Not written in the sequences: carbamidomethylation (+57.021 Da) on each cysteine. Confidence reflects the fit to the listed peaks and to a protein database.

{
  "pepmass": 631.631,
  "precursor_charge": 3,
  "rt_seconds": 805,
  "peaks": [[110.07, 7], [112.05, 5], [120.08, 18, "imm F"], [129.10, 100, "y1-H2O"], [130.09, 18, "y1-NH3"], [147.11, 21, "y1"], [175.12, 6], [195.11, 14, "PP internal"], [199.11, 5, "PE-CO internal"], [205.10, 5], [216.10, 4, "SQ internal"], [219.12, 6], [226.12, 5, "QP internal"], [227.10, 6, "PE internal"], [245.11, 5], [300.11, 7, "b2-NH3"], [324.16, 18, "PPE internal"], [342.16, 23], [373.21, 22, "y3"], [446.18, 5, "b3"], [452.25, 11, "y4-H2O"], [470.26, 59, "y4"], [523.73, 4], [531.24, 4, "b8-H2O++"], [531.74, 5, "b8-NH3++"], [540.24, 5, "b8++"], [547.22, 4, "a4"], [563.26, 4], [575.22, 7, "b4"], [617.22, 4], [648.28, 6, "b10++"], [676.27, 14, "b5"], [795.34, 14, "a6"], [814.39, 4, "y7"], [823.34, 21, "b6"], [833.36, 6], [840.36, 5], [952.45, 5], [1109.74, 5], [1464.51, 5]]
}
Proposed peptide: CREETFKQESQPPEK (99%)
Modifications: only the fixed ones | Bonds covered: 9 of 14 | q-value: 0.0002 | Protein match: Centrosomal protein of 170 kDa (CEP170, Q5SW79) | Location: 776-790 | Species: Homo sapiens

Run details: Sample from Homo sapiens. Conditions of this sample: strain: HEK293T; material: cells; treatment: RAD52-FLAG bait; extract: anti-FLAG immunoprecipitation. Peptides were generated by digestion with trypsin. The measurements used Q Exactive as the mass spectrometer and HCD for fragmentation.